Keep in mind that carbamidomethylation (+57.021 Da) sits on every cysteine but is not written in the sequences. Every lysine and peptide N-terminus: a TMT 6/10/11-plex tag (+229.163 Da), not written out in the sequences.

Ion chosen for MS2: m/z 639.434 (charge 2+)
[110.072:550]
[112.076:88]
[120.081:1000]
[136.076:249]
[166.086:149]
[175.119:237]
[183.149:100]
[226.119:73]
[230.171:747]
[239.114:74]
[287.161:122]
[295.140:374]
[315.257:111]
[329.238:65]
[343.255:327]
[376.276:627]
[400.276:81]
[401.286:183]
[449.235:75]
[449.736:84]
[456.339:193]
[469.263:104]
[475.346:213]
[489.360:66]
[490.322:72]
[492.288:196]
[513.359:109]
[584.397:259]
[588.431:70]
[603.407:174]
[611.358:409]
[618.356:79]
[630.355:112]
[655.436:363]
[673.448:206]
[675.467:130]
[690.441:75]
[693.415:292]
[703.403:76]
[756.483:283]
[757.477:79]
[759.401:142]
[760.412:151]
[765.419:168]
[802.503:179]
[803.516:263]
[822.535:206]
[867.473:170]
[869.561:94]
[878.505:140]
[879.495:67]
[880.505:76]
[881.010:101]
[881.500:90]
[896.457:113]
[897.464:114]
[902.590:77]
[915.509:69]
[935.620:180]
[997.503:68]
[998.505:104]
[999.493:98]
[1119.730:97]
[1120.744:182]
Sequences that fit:
#1 LLFSLVK (0.99)
PTMs: only the fixed ones
Explained intensity: 37%
Precursor neutral mass: 1276.853 Da
Assignments: 120.08 [immonium F]; 230.17 [whole tag]; 315.26 [a1]; 343.26 [b1]; 376.28 [y1]; 456.34 [b2]; 475.35 [y2]; 588.43 [y3]; 603.41 [b3]; 675.47 [y4]; 690.44 [b4]; 803.52 [b5]; 822.54 [y5]; 902.59 [b6]; 935.62 [y6]

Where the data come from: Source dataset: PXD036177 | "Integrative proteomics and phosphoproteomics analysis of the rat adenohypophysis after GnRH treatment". The sample originates from Rattus norvegicus. Sample details: material: adenohypophysis; multiplexed conditions: negative control and GnRH (gonadorelin) treated. Digestion was done with trypsin. These are HCD spectra acquired on Q Exactive HF.